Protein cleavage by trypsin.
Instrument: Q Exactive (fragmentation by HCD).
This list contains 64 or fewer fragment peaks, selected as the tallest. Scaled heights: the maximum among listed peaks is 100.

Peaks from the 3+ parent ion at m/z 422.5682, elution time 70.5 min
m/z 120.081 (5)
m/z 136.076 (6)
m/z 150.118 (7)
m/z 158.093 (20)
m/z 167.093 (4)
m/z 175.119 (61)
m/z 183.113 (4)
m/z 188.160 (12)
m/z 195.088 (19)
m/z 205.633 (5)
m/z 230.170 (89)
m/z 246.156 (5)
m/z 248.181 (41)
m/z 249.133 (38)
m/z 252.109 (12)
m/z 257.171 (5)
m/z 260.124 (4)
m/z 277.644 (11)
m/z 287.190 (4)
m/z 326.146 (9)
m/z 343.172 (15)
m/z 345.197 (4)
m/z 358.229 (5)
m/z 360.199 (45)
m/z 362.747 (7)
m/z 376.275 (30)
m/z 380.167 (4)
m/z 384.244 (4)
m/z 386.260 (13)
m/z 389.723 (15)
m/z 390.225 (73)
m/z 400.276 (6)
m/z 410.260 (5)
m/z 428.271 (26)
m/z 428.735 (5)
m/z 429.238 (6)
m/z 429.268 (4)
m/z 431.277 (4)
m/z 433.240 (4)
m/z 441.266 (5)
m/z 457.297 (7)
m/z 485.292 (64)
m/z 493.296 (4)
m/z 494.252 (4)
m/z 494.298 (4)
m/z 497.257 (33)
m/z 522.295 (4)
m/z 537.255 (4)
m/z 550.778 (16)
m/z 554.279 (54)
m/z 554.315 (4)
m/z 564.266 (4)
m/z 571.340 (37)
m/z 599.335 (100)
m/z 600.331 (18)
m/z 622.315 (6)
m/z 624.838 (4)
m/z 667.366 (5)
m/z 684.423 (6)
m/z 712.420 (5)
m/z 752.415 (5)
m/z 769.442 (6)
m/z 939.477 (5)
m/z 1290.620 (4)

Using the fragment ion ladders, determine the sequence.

The neutral mass is 1264.683 Da for the 3+ precursor at m/z 422.5682.

The y ladder begins at 19.018 (water plus a proton) and is read from the C-terminus:
y1 175.119: +156.101 = R
y2 246.156: +71.037 = A
y3 360.199: +114.043 = N
y4 497.257: +137.058 = H
y5 554.279: +57.022 = G
y6 667.366: +113.087 = L/I
y? 939.477: +272.111 = an unassigned stretch
Subtract the last y ion from the whole peptide (MH+): 326.21 = P with the terminal +229.16

With a proton (1.007) as the starting point, the b ladder from the N-terminus reads:
b2 428.271: +427.264 = perhaps P + T, after taking off the terminal +229.16 (order unknown)
b3 485.292: +57.021 = G
b4 599.335: +114.043 = N
b5 712.420: +113.085 = L/I
b6 769.442: +57.022 = G

Joining the ladders at b 428.271 and y 939.477: 101.05 = T

Matched peptide: [+229.1629]-PTGNLGHNAR. Calculated mass: 1264.684 Da. Telling L from I takes more than these masses.

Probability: 0.99
Identified fragments:
m/z 158.09: y(1)-NH3
m/z 167.09: GH-CO internal
m/z 175.12: y(1)
m/z 195.09: GH internal
m/z 230.17: cleaved tag
m/z 246.16: y(2)
m/z 249.13: y(4)^2
m/z 252.11: HN internal
m/z 277.64: y(5)^2
m/z 343.17: y(3)-NH3
m/z 360.20: y(3)
m/z 380.17: GHNA internal
m/z 400.28: a(2)
m/z 410.26: b(2)-H2O
m/z 428.27: b(2)
m/z 457.30: a(3)
m/z 485.29: b(3)
m/z 497.26: y(4)
m/z 537.26: y(5)-NH3
m/z 554.28: y(5)
m/z 571.34: a(4)
m/z 599.34: b(4)
m/z 667.37: y(6)
m/z 684.42: a(5)
m/z 712.42: b(5)
m/z 752.42: b(6)-NH3
m/z 769.44: b(6)
m/z 939.48: y(9)